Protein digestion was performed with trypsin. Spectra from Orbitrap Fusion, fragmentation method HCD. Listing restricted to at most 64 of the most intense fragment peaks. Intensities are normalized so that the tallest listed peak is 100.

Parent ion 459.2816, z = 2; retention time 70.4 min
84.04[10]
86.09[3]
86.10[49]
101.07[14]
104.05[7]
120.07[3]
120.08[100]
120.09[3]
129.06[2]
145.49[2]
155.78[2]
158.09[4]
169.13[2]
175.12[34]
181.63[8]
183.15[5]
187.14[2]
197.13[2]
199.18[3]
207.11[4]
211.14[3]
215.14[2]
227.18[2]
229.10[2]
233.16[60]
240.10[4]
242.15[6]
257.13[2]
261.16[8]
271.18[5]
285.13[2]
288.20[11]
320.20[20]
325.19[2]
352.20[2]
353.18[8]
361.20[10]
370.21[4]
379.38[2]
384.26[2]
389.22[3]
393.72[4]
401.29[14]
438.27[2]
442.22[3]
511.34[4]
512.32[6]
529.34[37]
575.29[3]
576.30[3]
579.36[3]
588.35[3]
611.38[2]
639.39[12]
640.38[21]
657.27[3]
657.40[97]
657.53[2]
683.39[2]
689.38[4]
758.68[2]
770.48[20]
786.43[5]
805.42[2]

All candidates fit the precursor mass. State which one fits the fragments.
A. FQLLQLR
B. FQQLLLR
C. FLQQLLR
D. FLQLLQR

C
The matched b and y ions number 5 for A, 4 for B, 8 for C and 6 for D.

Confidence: 99%
Ion assignments: 175.12 is y_1 | 288.20 is y_2 | 401.29 is y_3 | 529.34 is y_4 | 657.40 is y_5 | 770.48 is y_6 | 261.16 is b_2 | 389.22 is b_3 | 158.09 is y_1-17 | 271.18 is y_2-17 | 384.26 is y_3-17 | 511.34 is y_4-18 | 512.32 is y_4-17 | 640.38 is y_5-17 | 233.16 is a_2 | 199.18 is internal LL-28 | 227.18 is internal LL | 242.15 is internal LQ | 257.13 is internal QQ | 370.21 is internal LQQ | 84.04 is immonium Q-17 | 86.10 is immonium L/I | 101.07 is immonium Q | 120.08 is immonium F